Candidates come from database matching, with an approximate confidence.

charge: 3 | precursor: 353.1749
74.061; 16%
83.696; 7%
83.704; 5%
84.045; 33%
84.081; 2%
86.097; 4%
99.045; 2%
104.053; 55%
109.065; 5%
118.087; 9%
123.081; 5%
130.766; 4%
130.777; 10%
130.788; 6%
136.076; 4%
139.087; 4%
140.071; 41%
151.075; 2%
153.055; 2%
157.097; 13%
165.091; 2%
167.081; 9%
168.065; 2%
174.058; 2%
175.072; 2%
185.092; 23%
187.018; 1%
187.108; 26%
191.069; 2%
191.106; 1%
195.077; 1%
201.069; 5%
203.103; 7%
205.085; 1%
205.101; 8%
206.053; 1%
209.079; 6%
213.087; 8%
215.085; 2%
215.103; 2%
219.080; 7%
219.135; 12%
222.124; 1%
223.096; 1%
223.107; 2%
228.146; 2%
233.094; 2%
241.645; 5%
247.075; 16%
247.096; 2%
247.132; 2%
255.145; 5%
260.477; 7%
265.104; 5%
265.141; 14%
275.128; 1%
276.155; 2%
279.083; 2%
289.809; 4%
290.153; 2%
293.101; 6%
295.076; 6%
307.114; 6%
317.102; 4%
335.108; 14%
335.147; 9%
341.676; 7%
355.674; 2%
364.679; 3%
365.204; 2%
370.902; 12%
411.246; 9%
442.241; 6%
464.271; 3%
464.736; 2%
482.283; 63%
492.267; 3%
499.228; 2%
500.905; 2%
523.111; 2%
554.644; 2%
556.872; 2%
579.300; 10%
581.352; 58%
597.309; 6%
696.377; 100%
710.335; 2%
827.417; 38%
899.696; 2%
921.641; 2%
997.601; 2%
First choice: ETMDVARHV (secure, 99%)
Modified residues: none
Calculated mass: 1056.5022 Da
Precursor mass error: +0.6 ppm
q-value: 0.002
Species: Homo sapiens
Order taken from the database: none
Assignments: 696.377 y6, 482.283 y4, 581.352 y5, 104.053 immonium M, 827.417 y7, 84.045 immonium E-H2O, 187.108 int(DV-CO), 74.061 immonium T, 247.075 int(MD), 411.246 y3, 118.087 y1, 205.101 int(TM-CO), 213.087 b2-H2O, 219.080 int(MD-CO), 203.103 a2, 442.241 int(DVAR), 241.645 y4 2+, 255.145 y2, 464.271 y4-H2O, 464.736 y8 2+, 365.204 int(ARH), 215.103 int(DV), 228.146 int(AR), 215.085 int(TM-H2O), 233.094 int(TM)

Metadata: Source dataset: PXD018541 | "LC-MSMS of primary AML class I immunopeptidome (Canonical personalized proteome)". Taxonomy: Homo sapiens. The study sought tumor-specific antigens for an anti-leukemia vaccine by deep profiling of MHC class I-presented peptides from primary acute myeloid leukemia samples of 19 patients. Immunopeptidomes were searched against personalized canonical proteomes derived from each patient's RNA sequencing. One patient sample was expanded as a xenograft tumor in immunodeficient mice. Sample conditions: material: leukemic blasts; clinical group: acute myeloid leukemia; extract: MHC class I peptides. No protease was used to prepare these peptides. The mass spectrometer used for acquisition was Q Exactive HF.